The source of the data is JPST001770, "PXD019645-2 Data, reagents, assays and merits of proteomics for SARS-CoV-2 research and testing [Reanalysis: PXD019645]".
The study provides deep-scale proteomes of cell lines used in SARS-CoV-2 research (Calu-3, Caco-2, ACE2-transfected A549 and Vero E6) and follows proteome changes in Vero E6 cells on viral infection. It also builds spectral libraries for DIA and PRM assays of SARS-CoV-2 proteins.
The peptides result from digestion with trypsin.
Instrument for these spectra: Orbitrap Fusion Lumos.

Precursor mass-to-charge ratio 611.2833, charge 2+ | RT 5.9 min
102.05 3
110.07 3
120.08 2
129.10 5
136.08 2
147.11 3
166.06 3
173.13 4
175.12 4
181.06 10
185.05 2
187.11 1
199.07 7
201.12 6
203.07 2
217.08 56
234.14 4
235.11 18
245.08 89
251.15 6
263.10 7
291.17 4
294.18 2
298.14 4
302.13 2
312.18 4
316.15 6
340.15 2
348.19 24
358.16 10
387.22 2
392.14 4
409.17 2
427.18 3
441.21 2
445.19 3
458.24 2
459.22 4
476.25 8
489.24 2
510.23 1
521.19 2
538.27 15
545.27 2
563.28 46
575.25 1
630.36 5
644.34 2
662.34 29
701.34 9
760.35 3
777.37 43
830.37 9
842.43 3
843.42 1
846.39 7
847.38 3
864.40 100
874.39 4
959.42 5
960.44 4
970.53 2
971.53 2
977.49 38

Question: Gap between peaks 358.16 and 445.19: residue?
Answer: The residue mass of serine (S) is 87.03, which matches the gap of 87.03.

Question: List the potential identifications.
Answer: {"DELSDVSQGGSK": "high"}

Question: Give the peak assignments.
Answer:
864.40	y9
245.08	b2
217.08	a2
563.28	y6
777.37	y8
977.49	y10
662.34	y7
348.19	y4
358.16	b3
476.25	y5
846.39	y9-H2O
201.12	LS internal
316.15	LSD internal
129.10	y1-H2O
291.17	y3
173.13	LS-CO internal
298.14	LSD-H2O internal
234.14	y2
459.22	y5-NH3
847.38	y9-NH3
147.11	y1
760.35	y8-NH3
427.18	b4-H2O
102.05	imm. E
445.19	b4
185.05	SD-H2O internal
458.24	y5-H2O
302.13	SDV internal
340.15	b3-H2O
489.24	y10++
644.34	y7-H2O
545.27	y6-H2O
203.07	SD internal
187.11	VS internal

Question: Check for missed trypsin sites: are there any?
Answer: Missed sites: 0.

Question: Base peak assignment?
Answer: You are looking at y9 at m/z 864.40, which corresponds to the last 9 residues (SDVSQGGSK), charge 1+.

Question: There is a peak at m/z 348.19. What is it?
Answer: Ion y4 is the peak at m/z 348.19: the last 4 residues (GGSK), charge 1+.

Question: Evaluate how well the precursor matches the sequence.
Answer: m/z calculated: 611.2833. Resulting error: 0.0 ppm.